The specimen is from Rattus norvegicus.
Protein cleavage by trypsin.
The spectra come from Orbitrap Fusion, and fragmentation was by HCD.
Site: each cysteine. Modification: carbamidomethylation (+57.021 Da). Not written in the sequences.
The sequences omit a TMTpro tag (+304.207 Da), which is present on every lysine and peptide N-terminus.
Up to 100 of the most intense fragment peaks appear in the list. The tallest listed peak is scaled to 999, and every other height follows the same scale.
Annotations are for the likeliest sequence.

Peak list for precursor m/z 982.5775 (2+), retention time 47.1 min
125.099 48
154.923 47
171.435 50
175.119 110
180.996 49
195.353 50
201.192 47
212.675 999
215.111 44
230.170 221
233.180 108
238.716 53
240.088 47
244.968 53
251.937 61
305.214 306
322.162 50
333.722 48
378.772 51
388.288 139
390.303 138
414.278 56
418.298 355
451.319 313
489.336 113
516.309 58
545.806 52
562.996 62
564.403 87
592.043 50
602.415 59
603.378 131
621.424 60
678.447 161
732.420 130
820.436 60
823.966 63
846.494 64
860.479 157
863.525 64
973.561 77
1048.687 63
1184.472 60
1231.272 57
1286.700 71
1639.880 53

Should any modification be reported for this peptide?
No, none.

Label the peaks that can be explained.
m/z 451.319: y1 +K
m/z 564.403: y2 +L
m/z 621.424: y3 +G
m/z 678.447: y4 +G
m/z 863.525: y6 +NA
m/z 418.298: b1 +L
m/z 489.336: b2 +A
m/z 603.378: b3 +N
m/z 732.420: b4 +E
m/z 860.479: b5 +Q
m/z 973.561: b6 +I
m/z 1286.700: b9 +QNA
m/z 846.494: y6-NH3
m/z 390.303: a1
m/z 305.214: intact tag

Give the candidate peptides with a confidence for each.
LANEQIQNAGGLK (confident)

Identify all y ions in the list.
y1, y2, y3, y4 and y6.

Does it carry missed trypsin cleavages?
Count: 0.